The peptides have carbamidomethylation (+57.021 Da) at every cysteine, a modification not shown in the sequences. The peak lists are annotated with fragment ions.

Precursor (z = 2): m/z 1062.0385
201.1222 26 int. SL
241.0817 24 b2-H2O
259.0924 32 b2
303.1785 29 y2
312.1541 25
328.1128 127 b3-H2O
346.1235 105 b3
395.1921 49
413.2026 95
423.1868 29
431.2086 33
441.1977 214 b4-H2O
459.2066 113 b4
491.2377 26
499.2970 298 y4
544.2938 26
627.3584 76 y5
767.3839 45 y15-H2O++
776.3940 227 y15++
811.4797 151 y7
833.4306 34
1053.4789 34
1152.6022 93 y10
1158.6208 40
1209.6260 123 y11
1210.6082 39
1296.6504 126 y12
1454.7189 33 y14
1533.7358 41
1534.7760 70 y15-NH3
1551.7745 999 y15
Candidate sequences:
1) EESLLPGTSGPEDALQPVQR | 99%
Modifications: none
Monoisotopic mass: 2122.0542 Da
Error: +3.9 ppm
Cleavages seen: 12 of 19
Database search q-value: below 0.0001
Order taken from the database: G7-T8, P11-D13, A14-L15, P17-V18, Q19-R20

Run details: The study's record names Macaca mulatta and Rattus norvegicus. Experimental condition: material: dorsolateral prefrontal cortex; time: 19.5 years of age; age group: aged, low tau phosphorylation; extract: heat-stable fraction, total lysate (unenriched). The proteins were cleaved with trypsin. These spectra were measured on Q Exactive.